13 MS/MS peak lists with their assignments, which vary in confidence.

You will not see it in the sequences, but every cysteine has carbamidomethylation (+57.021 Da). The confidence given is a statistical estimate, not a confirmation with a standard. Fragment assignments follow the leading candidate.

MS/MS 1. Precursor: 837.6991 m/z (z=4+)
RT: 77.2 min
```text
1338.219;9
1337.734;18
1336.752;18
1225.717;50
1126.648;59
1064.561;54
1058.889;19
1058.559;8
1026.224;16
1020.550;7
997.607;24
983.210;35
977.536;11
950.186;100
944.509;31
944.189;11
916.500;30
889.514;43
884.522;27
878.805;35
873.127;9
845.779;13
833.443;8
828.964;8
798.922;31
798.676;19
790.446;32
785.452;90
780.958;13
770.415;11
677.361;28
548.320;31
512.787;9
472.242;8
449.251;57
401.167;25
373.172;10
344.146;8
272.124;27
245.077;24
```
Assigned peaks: y8++ = 512.787 | y21+++ = 845.779 | y22+++ +V = 878.805 | y23+++ +I = 916.500 | y24+++ +T = 950.186 | y25+++ +V = 983.210 | y26+++ +E = 1026.224 | y27+++ +D = 1064.561 | y27++++ = 798.676 | b3 +GVD = 272.124 | b4 +E = 401.167 | b28+++ = 1058.559 | a4 = 373.172 | p-NH3++++ = 833.443 | VDE internal = 344.146 | y27++++ M+1 = 798.922 | b28+++ M+1 = 1058.889
ID: GVDEVTIVNILTNRSNAQRQDIAFAYQRR, 0.90

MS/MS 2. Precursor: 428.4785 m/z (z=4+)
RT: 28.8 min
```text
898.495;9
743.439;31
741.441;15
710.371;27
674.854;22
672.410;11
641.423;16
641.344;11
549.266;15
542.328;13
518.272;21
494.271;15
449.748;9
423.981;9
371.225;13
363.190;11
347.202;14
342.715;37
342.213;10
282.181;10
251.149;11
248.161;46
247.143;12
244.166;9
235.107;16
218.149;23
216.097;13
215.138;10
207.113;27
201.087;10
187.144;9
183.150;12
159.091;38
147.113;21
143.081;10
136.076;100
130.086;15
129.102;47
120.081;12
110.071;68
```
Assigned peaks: y1 +K = 147.113 | y2 +T = 248.161 | y3 +N(+0.98) = 363.190 | y4 +W = 549.266 | y7++ +LVH = 449.748 | y8++ +H = 518.272 | y12++ = 710.371 | b11++ = 674.854 | y1-H2O = 129.102 | y1-NH3 = 130.086 | p-H2O++++ = 423.981 | AA internal = 143.081 | AE internal = 201.087 | YA-CO internal = 207.113 | YA internal = 235.107 | LH internal = 251.149 | immonium H = 110.071 | immonium Y = 136.076 | immonium W = 159.091
ID: KYAAELHLVHWN(+0.98)TK, 0.99

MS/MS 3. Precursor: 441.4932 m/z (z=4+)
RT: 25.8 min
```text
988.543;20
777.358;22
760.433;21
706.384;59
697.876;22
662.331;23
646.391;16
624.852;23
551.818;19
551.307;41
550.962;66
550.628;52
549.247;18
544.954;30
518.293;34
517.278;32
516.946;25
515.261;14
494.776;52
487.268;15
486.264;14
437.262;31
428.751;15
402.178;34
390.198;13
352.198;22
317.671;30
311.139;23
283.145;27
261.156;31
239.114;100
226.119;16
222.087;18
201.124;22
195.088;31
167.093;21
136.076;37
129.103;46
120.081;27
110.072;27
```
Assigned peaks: y2 +NK = 261.156 | y3 +E = 390.198 | y4 +K = 518.293 | y5 +K = 646.391 | y6 +N = 760.433 | y7++ +L = 437.262 | y8 +D = 988.543 | y8++ = 494.776 | y10++ +FI = 624.852 | y11++ +Y = 706.384 | y12+++ +H = 516.946 | y13+++ +T = 550.628 | b3 +ITH = 352.198 | b4 +Y = 515.261 | b5 +F = 662.331 | y1-H2O = 129.103 | y7-NH3++ = 428.751 | y8-NH3++ = 486.264 | y11-NH3++ = 697.876 | a4 = 487.268 | TH internal = 239.114 | YF-CO internal = 283.145 | YF internal = 311.139 | THY internal = 402.178 | THYF internal = 549.247 | immonium H = 110.072 | immonium F = 120.081 | immonium Y = 136.076 | y12+++ M+1 = 517.278 | y13+++ M+1 = 550.962
ID: ITHYFIDLNKKENK, 0.99

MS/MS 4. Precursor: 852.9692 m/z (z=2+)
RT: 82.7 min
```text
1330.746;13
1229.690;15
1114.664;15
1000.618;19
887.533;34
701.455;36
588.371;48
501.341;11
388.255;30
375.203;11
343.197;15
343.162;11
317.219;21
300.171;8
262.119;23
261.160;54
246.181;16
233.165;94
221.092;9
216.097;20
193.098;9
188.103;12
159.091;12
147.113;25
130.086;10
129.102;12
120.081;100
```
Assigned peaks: y1 +K = 147.113 | y2 +V = 246.181 | y3 +A = 317.219 | y4 +A = 388.255 | y5 +L = 501.341 | y6 +S = 588.371 | y7 +I = 701.455 | y8 +W = 887.533 | y9 +L = 1000.618 | y10 +N = 1114.664 | y11 +N(+0.98) = 1229.690 | y12 +T = 1330.746 | b2 +IF = 261.160 | b3 +N = 375.203 | y1-H2O = 129.102 | y1-NH3 = 130.086 | a2 = 233.165 | NT-CO internal = 188.103 | NT internal = 216.097 | FN internal = 262.119 | LW internal = 300.171 | N(+0.98)NL internal = 343.162 | SLAA internal = 343.197 | immonium F = 120.081 | immonium W = 159.091
ID: IFNTN(+0.98)NLWISLAAVK, 0.95

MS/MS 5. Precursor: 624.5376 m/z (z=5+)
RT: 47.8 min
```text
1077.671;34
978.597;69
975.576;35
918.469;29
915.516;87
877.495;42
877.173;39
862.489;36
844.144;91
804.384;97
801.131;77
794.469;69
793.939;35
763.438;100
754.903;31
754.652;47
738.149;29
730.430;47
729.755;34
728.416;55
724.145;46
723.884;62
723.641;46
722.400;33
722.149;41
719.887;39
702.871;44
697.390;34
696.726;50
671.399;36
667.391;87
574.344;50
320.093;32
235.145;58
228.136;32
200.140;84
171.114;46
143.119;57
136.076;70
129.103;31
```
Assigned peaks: y10++ = 574.344 | y12++ +SV = 667.391 | y18+++ = 696.726 | y19+++ +V = 729.755 | y20+++ +T = 763.438 | y21+++ +L = 801.131 | y22+++ +E = 844.144 | y23+++ +V = 877.173 | y24+++ +D = 915.516 | b2 +VA = 171.114 | b3 +G = 228.136 | a2 = 143.119 | a3 = 200.140 | GM(+15.99)D internal = 320.093 | immonium Y = 136.076
ID: VAGM(+15.99)DVELTVEERNLLSVAYKNVIGARR, 0.90

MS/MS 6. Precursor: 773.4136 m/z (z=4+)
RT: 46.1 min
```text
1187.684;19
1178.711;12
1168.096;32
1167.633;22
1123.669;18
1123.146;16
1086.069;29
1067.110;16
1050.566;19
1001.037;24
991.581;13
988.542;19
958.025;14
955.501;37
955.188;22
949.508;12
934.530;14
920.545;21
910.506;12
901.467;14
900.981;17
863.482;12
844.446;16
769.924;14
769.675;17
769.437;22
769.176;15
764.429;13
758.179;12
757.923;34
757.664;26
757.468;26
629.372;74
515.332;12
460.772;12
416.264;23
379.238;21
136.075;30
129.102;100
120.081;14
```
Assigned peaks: y4 = 416.264 | y5 +V = 515.332 | y6 +N = 629.372 | y7 +K = 757.468 | y7++ = 379.238 | y8 +Y = 920.545 | y8++ = 460.772 | y9 +A = 991.581 | y20++ = 1123.146 | y21++ +E = 1187.684 | y23+++ +DV = 863.482 | y26+++ +AGM(+15.99) = 955.188 | b16++ = 900.981 | b18++ +LS = 1001.037 | b19++ +V = 1050.566 | b20++ +A = 1086.069 | b21++ +Y = 1167.633 | y17-NH3++ = 958.025 | p-NH3++++ = 769.176 | immonium Y = 136.075
ID: KVAGM(+15.99)DVELTVEERNLLSVAYKNVIGAR, 0.90

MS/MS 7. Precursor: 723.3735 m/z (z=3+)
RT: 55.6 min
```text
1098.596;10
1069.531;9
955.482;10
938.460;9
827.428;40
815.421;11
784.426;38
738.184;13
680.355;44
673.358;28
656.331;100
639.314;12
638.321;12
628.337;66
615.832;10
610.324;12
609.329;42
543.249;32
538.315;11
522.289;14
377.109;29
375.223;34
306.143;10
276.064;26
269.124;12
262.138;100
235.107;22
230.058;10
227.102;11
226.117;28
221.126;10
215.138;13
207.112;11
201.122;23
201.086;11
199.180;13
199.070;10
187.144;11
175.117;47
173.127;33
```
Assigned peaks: y2 +DK = 262.138 | y3 +I = 375.223 | y4 +F = 522.289 | y5 +S = 609.329 | y6 +A = 680.355 | y7 +F = 827.428 | y8 +Q = 955.482 | y9 +N = 1069.531 | b4 = 543.249 | b5 +I = 656.331 | b6 +K = 784.426 | b9 +SLN = 1098.596 | y8-NH3 = 938.460 | b2-NH3 = 269.124 | b5-H2O = 638.321 | b5-NH3 = 639.314 | a5 = 628.337 | SL-CO internal = 173.127 | SL internal = 201.122 | SF-CO internal = 207.112 | SF internal = 235.107 | FAS internal = 306.143
ID: EREQIKSLNNQFASFIDK at M+1, 0.90

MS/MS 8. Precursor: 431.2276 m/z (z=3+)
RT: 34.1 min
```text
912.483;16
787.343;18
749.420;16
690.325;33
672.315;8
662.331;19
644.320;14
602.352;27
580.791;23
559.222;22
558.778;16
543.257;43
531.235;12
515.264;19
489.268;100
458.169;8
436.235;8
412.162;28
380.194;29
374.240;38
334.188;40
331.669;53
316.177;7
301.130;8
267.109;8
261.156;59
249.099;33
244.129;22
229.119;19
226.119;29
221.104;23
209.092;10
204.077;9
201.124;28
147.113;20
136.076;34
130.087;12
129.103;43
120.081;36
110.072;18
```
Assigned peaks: y1 +K = 147.113 | y2 +N = 261.156 | y3 +L = 374.240 | y4 +D = 489.268 | y5 +I = 602.352 | y6 +F = 749.420 | y7 +Y = 912.483 | b3 +(+42.01)-VTH = 380.194 | b4 +Y = 543.257 | b5 +F = 690.325 | y1-H2O = 129.103 | y1-NH3 = 130.087 | y2-NH3 = 244.129 | b5-H2O = 672.315 | a4 = 515.264 | a5 = 662.331 | ID-CO internal = 201.124 | ID internal = 229.119 | HY internal = 301.130 | immonium H = 110.072 | immonium F = 120.081 | immonium Y = 136.076
ID: (+42.01)-VTHYFIDLNK, 0.99

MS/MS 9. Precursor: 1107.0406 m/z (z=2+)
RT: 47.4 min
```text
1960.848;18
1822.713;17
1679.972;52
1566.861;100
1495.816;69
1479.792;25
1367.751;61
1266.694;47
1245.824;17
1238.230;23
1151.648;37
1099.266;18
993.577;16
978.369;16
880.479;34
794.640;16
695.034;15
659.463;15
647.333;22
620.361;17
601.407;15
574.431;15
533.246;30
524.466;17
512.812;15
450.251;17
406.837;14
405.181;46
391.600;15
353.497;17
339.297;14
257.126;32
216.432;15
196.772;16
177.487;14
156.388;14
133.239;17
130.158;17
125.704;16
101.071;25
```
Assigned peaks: y3 +FQR = 450.251 | b3 +FEQ = 405.181 | immonium Q = 101.071
ID: FEQQ(+0.98)LAQTDGTLSTLEFQR, 0.30; else FEQQLAQ(+0.98)TDGTLSTLEFQR, 0.20; else FEQQLAQTDGTLSTLEFQR at M+1, 0.05

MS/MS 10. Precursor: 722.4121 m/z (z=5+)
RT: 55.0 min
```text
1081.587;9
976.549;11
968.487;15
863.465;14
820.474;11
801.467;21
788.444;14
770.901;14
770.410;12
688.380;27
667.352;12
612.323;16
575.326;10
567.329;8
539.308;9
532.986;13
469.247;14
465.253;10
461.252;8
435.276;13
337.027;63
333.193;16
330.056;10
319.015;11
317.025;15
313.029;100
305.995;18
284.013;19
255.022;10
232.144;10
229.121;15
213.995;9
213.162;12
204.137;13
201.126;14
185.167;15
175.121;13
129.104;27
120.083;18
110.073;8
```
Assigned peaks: y2 +GK = 204.137 | y4 +FN = 465.253 | y5 +F = 612.323 | y8 +LQD = 968.487 | y9 +L = 1081.587 | b2 +LD = 229.121 | b8++ = 469.247 | b10++ +IV = 575.326 | y1-H2O = 129.104 | a2 = 201.126 | immonium H = 110.073 | immonium F = 120.083
ID: LDKSQIHDIVLVGGSTRIPKIQKLLQDFFNGK, 0.90

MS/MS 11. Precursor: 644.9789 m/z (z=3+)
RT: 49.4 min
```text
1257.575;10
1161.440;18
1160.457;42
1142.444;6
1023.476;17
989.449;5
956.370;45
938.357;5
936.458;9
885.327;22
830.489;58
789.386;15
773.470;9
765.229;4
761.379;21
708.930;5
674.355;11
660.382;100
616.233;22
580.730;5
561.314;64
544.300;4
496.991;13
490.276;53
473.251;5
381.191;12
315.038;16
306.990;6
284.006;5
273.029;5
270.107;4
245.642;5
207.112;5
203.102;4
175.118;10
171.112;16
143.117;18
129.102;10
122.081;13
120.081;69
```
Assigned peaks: y1 +R = 175.118 | y4 +PFA = 490.276 | y4++ = 245.642 | y5 +A = 561.314 | y6 +V = 660.382 | y7 +I = 773.470 | y8 +G = 830.489 | b9 = 616.233 | b12 +PGD = 885.327 | b13 +A = 956.370 | b15 +FG = 1160.457 | y4-NH3 = 473.251 | b13-H2O = 938.357 | b15-H2O = 1142.444 | GI-CO internal = 143.117 | GI internal = 171.112 | GDP internal = 270.107 | immonium F = 120.081
ID: AGSGGGGGDPGDAFGIVAPFAR, 0.90

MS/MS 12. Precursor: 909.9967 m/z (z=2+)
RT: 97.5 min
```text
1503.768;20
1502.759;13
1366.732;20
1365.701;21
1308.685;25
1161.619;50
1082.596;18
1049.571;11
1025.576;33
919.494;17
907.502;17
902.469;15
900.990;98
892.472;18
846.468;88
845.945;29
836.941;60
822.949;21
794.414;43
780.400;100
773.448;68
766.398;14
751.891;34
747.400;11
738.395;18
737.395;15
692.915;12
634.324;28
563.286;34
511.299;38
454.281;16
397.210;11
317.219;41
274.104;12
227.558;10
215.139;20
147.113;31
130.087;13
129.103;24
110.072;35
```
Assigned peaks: y1 +K = 147.113 | y3 +GI = 317.219 | y4 +H = 454.281 | y5 +G = 511.299 | y7 +PE = 737.395 | y8 +G = 794.414 | y9 +L = 907.502 | y11 +AA = 1049.571 | y16++ = 773.448 | b3 +ASD = 274.104 | b11 = 1025.576 | b12 +G = 1082.596 | b14 +PE = 1308.685 | b15 +G = 1365.701 | b16 +H = 1502.759 | b16++ = 751.891 | b17++ +G = 780.400 | b18++ +I = 836.941 | y1-H2O = 129.103 | y1-NH3 = 130.087 | p-H2O++ = 900.990 | LGPE internal = 397.210 | immonium H = 110.072 | b16 M+1 = 1503.768
ID: ASDVAAVRAALGPEGHGIK, 0.99

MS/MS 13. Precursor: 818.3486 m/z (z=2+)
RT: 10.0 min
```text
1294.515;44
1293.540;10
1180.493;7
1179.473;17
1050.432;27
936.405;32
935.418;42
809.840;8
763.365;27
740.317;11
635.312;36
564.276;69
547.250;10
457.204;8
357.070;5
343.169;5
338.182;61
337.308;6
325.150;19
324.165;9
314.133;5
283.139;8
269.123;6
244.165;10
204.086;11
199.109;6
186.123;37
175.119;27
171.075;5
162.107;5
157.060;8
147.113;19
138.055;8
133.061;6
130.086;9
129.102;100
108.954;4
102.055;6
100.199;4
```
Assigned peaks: y1 +R = 175.119 | y2 +Y = 338.182 | y4 +PE = 564.276 | y5 +A = 635.312 | y6 +Q = 763.365 | y8 +GD = 935.418 | y9 +D = 1050.432 | y11 +DQ = 1293.540 | b3 +(+43.01)-NGK = 343.169 | y4-NH3 = 547.250 | p-NH3++ = 809.840 | GK internal = 186.123 | immonium E = 102.055
ID: (+43.01)-NGKDQDGDQAPEYR, 0.90

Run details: The analysed material came from Homo sapiens. Digestion protease: trypsin. Frag. method: HCD.